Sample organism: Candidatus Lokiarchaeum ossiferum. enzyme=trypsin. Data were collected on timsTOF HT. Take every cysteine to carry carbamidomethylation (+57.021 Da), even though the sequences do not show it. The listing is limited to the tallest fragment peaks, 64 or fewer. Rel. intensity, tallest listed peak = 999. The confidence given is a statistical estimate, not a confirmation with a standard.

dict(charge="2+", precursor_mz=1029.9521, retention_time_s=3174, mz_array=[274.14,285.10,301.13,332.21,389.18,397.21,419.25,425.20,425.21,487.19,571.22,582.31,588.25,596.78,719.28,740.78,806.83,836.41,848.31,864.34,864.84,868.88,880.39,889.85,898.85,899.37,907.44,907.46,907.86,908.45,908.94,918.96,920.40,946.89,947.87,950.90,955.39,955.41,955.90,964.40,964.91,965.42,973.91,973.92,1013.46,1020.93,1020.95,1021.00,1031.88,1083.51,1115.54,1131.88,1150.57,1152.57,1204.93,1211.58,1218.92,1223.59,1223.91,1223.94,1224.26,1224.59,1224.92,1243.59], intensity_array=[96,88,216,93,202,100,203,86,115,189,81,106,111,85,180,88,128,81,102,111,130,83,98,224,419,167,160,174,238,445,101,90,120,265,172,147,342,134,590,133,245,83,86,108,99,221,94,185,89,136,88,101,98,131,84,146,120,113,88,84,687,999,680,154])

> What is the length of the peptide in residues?
Number of residues: 17.

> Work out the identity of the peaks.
{"y4": 419.25, "y5 +Y": 582.31, "y9": 1083.51, "y10 +Q": 1211.58, "b2 +NW": 301.13, "b4 +GE": 487.19, "b5 +T": 588.25, "b6 +M": 719.28, "b7 +E": 848.31, "b14^2": 864.34, "b15^2 +S": 907.86, "b16^2 +L": 964.40, "b5-NH3": 571.22, "b15-H2O^2": 898.85, "b16-H2O^2": 955.39, "b16-NH3^2": 955.90, "parent-H2O^2": 1020.93, "b14^2 13C": 864.84, "b16^2 13C": 964.91}

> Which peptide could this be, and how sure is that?
* NWGETMEQYHNSYSSLL 99%

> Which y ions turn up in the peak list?
y4, y5, y9 and y10.

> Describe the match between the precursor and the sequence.
The m/z should be 1029.9467 in theory, so the error is +5.2 ppm.